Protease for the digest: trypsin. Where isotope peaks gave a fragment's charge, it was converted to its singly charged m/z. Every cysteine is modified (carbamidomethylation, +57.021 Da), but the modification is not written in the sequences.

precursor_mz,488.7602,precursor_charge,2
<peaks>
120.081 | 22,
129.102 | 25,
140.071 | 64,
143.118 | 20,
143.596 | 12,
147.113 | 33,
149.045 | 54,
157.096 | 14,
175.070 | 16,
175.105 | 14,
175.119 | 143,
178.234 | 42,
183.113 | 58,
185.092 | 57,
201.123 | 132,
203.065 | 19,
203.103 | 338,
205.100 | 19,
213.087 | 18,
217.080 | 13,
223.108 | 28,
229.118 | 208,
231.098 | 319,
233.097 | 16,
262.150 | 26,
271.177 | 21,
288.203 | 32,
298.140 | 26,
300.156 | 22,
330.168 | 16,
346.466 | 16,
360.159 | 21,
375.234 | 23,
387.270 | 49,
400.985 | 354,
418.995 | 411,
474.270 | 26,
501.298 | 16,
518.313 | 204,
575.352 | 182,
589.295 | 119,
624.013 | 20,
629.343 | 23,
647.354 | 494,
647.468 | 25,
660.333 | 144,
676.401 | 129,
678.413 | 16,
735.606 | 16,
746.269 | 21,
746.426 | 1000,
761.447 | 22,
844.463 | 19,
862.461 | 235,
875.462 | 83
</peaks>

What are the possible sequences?
  TEVEMVIR (0.99)

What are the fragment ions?
175.12 y1
201.12 int(EV-CO)
203.10 a2
213.09 b2-H2O
229.12 int(EV)
231.10 b2
271.18 y2-NH3
288.20 y2
330.17 b3
360.16 int(VEM)
387.27 y3
518.31 y4
629.34 y5-H2O
647.35 y5
746.43 y6
875.46 y7

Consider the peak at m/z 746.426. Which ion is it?
You are looking at y6 at m/z 746.426, which corresponds to the last 6 residues (VEMVIR), charge 1+.

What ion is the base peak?
Identity of m/z 746.426: y6 - the last 6 residues (VEMVIR), charge 1+.

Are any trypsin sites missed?
Zero missed sites.

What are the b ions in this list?
b2 and b3.